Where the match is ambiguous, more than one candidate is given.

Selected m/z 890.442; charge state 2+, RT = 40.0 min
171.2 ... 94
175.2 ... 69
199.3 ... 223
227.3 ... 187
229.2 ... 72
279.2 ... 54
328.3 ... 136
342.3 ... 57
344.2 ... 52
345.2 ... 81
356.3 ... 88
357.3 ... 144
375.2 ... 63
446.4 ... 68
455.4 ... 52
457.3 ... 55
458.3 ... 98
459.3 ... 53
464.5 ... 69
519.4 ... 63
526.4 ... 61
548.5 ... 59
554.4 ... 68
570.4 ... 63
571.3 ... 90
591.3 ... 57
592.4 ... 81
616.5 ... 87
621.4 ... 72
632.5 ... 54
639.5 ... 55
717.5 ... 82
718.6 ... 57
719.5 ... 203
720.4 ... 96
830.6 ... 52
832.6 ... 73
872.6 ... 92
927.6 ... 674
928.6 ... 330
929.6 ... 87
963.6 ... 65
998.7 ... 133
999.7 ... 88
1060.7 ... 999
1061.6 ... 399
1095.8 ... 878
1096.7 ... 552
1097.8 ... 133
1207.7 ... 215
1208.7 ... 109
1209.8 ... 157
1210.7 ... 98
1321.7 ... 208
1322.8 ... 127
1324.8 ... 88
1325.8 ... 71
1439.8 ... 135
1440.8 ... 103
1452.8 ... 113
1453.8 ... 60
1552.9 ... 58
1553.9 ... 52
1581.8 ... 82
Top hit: VVEMNFPMISLSQER
Chance of being right: 0.99
Elemental formula: C77H126N20O24S2 | Intensity explained: 33% | Cleavages seen: 11 of 14 | Measured neutral mass: 1778.869 Da | Stretches of unproven order: S12-E14
Labelled peaks: 171.2 a2, 175.2 y1, 199.3 b2, 328.3 b3, 519.4 y4, 632.5 y5, 719.5 y6, 720.4 b6, 832.6 y7, 963.6 y8, 1060.7 y9, 1207.7 y10, 1208.7 y10 M+1, 1321.7 y11, 1322.8 y11 M+1, 1452.8 y12, 1453.8 y12 M+1, 1581.8 y13

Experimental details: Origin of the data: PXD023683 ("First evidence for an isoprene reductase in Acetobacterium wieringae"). Recorded for this sample: organism: enrichment culture (Acetobacterium wieringae and Comamonas sp.); material: cells; medium: H2/bicarbonate minimal medium; treatment: no isoprene; time: 10 days. The protease used was trypsin. Measured on Orbitrap Fusion Lumos (HCD). Expect fragment mass errors of up to 0.5 m/z.